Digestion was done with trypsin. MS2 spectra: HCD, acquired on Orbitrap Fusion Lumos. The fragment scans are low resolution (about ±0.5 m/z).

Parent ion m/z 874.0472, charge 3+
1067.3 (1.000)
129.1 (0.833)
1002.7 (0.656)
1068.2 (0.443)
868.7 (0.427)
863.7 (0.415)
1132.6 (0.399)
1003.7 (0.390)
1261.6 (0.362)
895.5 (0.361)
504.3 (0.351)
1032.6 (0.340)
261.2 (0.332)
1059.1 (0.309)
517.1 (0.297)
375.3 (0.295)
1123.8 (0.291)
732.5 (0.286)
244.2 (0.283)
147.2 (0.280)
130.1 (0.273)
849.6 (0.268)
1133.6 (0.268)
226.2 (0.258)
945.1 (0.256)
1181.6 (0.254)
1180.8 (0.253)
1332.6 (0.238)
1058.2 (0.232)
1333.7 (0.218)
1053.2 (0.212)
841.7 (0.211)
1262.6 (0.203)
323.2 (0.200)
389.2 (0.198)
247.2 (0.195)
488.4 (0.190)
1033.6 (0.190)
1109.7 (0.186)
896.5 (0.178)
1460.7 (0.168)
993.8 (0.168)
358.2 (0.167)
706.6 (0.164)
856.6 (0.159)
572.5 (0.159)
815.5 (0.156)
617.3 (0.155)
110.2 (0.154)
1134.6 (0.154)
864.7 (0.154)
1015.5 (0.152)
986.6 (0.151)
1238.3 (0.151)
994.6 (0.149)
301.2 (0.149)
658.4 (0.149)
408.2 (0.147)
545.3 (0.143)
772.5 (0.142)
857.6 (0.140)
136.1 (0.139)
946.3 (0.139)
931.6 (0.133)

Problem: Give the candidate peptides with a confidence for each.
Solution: (-17.03)-QYNDANTRADEAQQHYDEINNK
Probability: 99%

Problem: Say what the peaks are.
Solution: {"110.2": "immonium H", "129.1": "y1-H2O", "136.1": "immonium Y", "147.2": "y1", "244.2": "y2-NH3", "247.2": "a2", "261.2": "y2", "358.2": "y3-NH3", "375.3": "y3", "389.2": "b3", "488.4": "y4", "504.3": "b4", "517.1": "y8++", "617.3": "y5", "706.6": "y18+++", "732.5": "y6", "772.5": "b7-H2O", "863.7": "b15++", "895.5": "y7", "896.5": "y7 iso1", "945.1": "b16++", "1002.7": "b17++", "1015.5": "y8-NH3", "1032.6": "y8", "1033.6": "y8 iso1", "1058.2": "b18-H2O++", "1059.1": "y18++", "1067.3": "b18++", "1123.8": "b19++", "1132.6": "b10", "1133.6": "b10 iso1", "1180.8": "b20++", "1261.6": "b11", "1262.6": "b11 iso1", "1332.6": "b12", "1333.7": "b12 iso1", "1460.7": "b13"}